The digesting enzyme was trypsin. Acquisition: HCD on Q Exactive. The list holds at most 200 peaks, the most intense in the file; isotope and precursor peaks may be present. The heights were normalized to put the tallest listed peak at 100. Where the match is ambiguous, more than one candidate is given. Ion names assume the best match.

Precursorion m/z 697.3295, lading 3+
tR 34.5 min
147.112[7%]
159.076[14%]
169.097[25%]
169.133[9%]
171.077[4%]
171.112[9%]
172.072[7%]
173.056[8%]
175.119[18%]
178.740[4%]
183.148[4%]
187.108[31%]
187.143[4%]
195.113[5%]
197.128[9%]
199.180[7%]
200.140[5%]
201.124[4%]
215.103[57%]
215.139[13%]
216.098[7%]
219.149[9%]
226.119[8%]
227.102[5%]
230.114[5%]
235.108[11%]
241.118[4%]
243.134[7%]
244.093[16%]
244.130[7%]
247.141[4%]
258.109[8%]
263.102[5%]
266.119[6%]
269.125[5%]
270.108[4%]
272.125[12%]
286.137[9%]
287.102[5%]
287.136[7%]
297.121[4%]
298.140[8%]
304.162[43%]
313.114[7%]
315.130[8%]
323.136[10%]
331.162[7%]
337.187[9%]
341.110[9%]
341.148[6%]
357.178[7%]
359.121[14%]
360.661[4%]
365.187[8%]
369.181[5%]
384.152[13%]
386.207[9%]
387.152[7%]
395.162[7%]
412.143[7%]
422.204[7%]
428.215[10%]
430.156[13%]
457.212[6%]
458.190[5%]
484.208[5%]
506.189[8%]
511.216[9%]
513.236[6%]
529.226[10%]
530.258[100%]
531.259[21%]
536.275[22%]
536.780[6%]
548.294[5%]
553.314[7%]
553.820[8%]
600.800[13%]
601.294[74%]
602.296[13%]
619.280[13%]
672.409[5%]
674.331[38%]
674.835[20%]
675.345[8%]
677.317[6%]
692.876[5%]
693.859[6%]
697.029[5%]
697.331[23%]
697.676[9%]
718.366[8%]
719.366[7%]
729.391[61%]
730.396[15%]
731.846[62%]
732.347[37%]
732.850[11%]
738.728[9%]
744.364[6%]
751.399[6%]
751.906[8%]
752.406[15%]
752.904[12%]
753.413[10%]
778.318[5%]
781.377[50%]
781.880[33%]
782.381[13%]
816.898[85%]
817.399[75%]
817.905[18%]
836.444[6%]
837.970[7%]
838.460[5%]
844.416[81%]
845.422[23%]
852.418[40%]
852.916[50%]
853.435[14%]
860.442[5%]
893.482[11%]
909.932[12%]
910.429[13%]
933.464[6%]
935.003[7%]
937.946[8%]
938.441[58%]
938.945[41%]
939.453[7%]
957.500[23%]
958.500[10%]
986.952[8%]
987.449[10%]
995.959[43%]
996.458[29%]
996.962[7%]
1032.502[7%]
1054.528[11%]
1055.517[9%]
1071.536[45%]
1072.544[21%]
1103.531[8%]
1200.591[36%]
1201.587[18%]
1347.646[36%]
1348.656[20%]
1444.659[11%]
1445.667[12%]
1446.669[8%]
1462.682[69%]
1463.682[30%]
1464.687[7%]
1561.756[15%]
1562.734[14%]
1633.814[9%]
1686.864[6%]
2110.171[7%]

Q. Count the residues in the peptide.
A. 19 residues in total.

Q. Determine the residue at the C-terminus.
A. Arginine, i.e. R.

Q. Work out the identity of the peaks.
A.
y1 175.119
y2 304.162
y4 530.258
y5 601.294
y6 729.391
y7 844.416
y8 957.500
y9 1071.536
y9 2+ 536.275
y10 1200.591
y10 2+ 600.800
y11 1347.646
y11 2+ 674.331
y12 1462.682
y12 2+ 731.846
y13 1561.756
y13 2+ 781.377
y14 2+ 816.898
y15 2+ 852.418
y16 2+ 909.932
y17 2+ 938.441
y18 2+ 995.959
b2 215.103
b3 272.125
b4 387.152
b5 458.190
b6 529.226
y2-NH3 287.136
y4-NH3 513.236
y9-NH3 1054.528
y12-NH3 1445.667
y18-H2O 2+ 986.952
y18-NH3 2+ 987.449
b6-H2O 511.216
a2 187.108
a3 244.130
parent 3+ 697.331
AP internal 169.097
AV internal 171.112
DG internal 173.056
KA internal 200.140
EN-CO internal 216.098
PE internal 227.102
DF-CO internal 235.108
EN internal 244.093
N(deam)AA internal 258.109
DF internal 263.102
APE internal 298.140
GN(deam)AA internal 315.130
ENI internal 357.178
DGN(deam)A internal 359.121
DFEN internal 506.189
y4 isotope 531.259
y9 2+ isotope 536.780
y5 isotope 602.296
y11 2+ isotope 674.835
y6 isotope 730.396
y12 2+ isotope 732.347
y12 2+ 2nd isotope 732.850
y13 2+ isotope 781.880
y13 2+ 2nd isotope 782.381
y14 2+ isotope 817.399
y14 2+ 2nd isotope 817.905
y7 isotope 845.422
y15 2+ isotope 852.916
y16 2+ isotope 910.429
y17 2+ isotope 938.945
y17 2+ 2nd isotope 939.453
y8 isotope 958.500
y18 2+ isotope 996.458
y18 2+ 2nd isotope 996.962
y9 isotope 1072.544
y10 isotope 1201.587
y11 isotope 1348.656
y12-NH3 isotope 1446.669
y12 isotope 1463.682
y12 2nd isotope 1464.687

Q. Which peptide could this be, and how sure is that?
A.
1) VDGN(deam)AAVDFENIDKAPEER - confident

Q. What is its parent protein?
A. Elongation factor Tu (tuf, B0MHF0, Anaerostipes caccae), residues 40 to 58.